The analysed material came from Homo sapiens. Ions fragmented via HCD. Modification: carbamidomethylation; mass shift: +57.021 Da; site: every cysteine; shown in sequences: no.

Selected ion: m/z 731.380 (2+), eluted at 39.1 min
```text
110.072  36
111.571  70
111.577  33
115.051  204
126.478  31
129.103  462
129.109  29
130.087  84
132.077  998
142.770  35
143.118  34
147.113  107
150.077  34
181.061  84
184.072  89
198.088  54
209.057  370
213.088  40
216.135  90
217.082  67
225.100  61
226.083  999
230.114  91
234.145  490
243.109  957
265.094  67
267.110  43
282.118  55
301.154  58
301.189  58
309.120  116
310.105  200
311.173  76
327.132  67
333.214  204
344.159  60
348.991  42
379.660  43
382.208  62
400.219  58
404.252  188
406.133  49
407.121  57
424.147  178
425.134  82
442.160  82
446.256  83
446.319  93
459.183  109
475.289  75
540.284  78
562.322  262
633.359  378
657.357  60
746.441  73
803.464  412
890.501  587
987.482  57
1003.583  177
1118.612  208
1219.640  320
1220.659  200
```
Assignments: 147.113 y1 +K, 234.145 y2 +S, 333.214 y3 +V, 404.252 y4 +A, 475.289 y5 +A, 562.322 y6 +S, 633.359 y7 +A, 746.441 y8 +L, 803.464 y9 +G, 890.501 y10 +S, 1003.583 y11 +L, 1118.612 y12 +D, 243.109 b2 +NQ, 344.159 b3 +T, 459.183 b4 +D, 987.482 b10, 129.103 y1-H2O, 130.087 y1-NH3, 216.135 y2-H2O, 225.100 b2-H2O, 226.083 b2-NH3, 327.132 b3-NH3, 442.160 b4-NH3, 217.082 internal TD, 230.114 internal QT, 301.154 internal ASAA
Rank 1: NQTDLSGLASAAVSK (prob. 99%)
Modifications: none | Chemical formula: C60H104N18O24 | Intensity explained: 61% | Organism: Homo sapiens | Order not fixed by the main ion series: N1-Q2